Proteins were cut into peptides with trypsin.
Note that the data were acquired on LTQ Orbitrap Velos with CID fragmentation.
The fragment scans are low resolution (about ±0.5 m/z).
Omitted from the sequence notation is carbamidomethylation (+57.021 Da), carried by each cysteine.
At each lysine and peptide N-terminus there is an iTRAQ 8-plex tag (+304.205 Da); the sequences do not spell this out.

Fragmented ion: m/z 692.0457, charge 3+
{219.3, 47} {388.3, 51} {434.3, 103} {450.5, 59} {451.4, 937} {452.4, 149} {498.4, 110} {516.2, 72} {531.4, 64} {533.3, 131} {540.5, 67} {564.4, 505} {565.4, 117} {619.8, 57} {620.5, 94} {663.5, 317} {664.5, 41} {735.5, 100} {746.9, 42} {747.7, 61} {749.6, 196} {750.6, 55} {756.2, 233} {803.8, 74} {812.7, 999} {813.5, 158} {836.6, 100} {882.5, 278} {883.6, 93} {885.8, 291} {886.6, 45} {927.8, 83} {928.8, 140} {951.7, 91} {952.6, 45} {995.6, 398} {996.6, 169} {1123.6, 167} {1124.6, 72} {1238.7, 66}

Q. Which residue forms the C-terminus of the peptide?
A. Residue: lysine (K).

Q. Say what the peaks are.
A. 451.4 (y1 +K), 564.4 (y2 +I), 749.6 (y4 +GQ), 836.6 (y5 +S), 951.7 (y6 +D), 540.5 (y7++ +Q), 434.3 (b1 +E), 533.3 (b2 +V), 620.5 (b3 +S), 735.5 (b4 +D), 882.5 (b5 +F), 995.6 (b6 +I), 498.4 (b6++), 1123.6 (b7 +Q), 1238.7 (b8 +D), 619.8 (b8++), 663.5 (b9++ +S), 756.2 (b11++ +GQ), 812.7 (b12++ +I), 531.4 (y7-H2O++), 746.9 (b11-H2O++), 452.4 (y1 iso1), 565.4 (y2 iso1), 750.6 (y4 iso1), 883.6 (b5 iso1), 952.6 (y6 iso1), 996.6 (b6 iso1), 1124.6 (b7 iso1)

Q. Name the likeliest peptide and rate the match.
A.
- EVSDFIQDSGQIK: firm, 99%

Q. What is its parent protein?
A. Sperm-associated antigen 7 (Spag7, A6HG90, Rattus norvegicus), residues 55 to 67.

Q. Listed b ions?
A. b1, b2, b3, b4, b5, b6, b7, b8, b9, b11 and b12.